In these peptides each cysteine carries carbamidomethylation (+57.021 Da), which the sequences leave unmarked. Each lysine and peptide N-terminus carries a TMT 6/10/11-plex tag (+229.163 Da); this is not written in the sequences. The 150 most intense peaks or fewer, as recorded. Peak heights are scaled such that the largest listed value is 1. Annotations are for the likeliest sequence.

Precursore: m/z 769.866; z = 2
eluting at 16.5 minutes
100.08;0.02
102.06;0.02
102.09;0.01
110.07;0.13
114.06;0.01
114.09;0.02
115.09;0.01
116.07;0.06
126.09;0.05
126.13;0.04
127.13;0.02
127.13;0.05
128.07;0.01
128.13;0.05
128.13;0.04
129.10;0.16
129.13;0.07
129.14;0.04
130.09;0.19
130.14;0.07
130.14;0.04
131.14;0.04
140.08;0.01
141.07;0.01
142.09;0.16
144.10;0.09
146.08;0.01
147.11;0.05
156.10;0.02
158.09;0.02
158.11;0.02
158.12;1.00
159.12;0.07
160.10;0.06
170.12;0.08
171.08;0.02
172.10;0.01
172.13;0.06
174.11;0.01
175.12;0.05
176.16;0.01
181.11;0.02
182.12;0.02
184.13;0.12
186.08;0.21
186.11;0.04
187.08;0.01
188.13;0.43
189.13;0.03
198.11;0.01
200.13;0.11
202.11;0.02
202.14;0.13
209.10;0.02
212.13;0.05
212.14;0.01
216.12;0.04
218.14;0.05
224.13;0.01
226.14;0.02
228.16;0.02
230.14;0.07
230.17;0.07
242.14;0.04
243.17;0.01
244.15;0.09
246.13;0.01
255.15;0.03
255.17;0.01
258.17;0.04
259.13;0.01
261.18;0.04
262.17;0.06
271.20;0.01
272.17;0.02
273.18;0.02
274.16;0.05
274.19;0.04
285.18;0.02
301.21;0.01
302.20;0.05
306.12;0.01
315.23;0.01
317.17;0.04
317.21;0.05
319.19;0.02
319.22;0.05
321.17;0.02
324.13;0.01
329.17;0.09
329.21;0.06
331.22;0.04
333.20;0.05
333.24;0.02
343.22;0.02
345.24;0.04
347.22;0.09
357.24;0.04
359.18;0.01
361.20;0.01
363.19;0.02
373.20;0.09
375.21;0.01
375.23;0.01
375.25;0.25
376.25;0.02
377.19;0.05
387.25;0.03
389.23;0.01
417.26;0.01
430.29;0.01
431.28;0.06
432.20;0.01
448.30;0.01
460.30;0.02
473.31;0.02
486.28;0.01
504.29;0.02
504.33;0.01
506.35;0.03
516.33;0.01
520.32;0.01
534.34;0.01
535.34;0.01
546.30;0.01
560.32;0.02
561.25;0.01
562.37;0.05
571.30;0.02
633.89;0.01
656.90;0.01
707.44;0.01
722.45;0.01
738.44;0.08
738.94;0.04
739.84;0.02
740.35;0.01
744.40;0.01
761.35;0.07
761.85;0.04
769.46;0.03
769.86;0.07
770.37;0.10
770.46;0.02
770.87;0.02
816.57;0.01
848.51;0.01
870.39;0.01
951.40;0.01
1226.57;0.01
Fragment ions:
175.12 → y1
272.17 → y2
432.20 → y3
561.25 → y4
951.40 → y7
317.21 → b1
473.31 → b2
158.09 → y1-NH3
255.15 → y2-NH3
571.30 → b3-NH3
761.35 → p-NH3++
769.86 → p++
102.06 → immonium E
230.17 → cleaved tag
126.13 → reporter ion
127.13 → reporter ion
127.13 → reporter ion
128.13 → reporter ion
128.13 → reporter ion
129.13 → reporter ion
129.14 → reporter ion
130.14 → reporter ion
130.14 → reporter ion
131.14 → reporter ion
761.85 → p-NH3++ iso1
770.37 → p++ iso1
770.87 → p++ iso2
Interpretation: SRDFNEECPR 90%
PTMs: only the fixed ones
Theoretical neutral mass: 1537.7146 Da
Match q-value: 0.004
Species: Mus musculus
Measured neutral mass: 1537.717 Da
Residues whose order the peaks leave open: F4-E6

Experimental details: The sample was prepared from Mus musculus. The sample: strain: C57BL/6 background; material: tibialis anterior muscle; health: mixed: healthy and Duchenne muscular dystrophy models; time: 80 weeks of age; multiplexed genotypes: wild type, mdx, mdx52 (3 mice each); fraction: IEF fraction 58. Proteins were cut into peptides with trypsin. Measured on Q Exactive (HCD).